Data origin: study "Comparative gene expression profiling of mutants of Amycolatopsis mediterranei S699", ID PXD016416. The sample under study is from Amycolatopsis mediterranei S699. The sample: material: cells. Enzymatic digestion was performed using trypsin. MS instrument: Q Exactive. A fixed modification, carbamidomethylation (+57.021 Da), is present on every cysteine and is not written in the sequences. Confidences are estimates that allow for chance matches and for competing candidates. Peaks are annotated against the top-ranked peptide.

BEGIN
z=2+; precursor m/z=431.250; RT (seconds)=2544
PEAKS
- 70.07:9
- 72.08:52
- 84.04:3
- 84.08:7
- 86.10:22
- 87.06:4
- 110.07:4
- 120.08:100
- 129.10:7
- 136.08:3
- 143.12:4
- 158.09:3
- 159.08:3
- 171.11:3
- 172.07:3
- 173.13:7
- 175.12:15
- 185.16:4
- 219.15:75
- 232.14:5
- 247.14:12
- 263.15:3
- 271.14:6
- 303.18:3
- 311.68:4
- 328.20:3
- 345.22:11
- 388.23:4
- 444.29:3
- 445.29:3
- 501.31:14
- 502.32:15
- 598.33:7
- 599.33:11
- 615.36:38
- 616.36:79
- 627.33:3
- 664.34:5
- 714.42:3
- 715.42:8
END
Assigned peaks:
  175.12 y1+
  232.14 y2+
  345.22 y3+
  444.29 y4+
  501.31 y5+
  615.36 y6+
  714.42 y7+
  247.14 b2+
  158.09 y1-NH3+
  328.20 y3-NH3+
  598.33 y6-NH3+
  219.15 a2+
  143.12 int LG-CO
  171.11 int LG
  172.07 int NG
  271.14 int VNG
  72.08 imm V
  86.10 imm L/I
  87.06 imm N
  120.08 imm F
Suggested sequence: FVNGVLGR
Match confidence: confident, 99%
Mods: none
Elemental formula: C39H64N12O10
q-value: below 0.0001
Protein match: Transcription antitermination protein NusB (nusB, A0A9R0U841)
Protein positions: 132-139
Taxon: Amycolatopsis mediterranei
Neutral mass: 860.485 Da
Residues the ladder does not order: none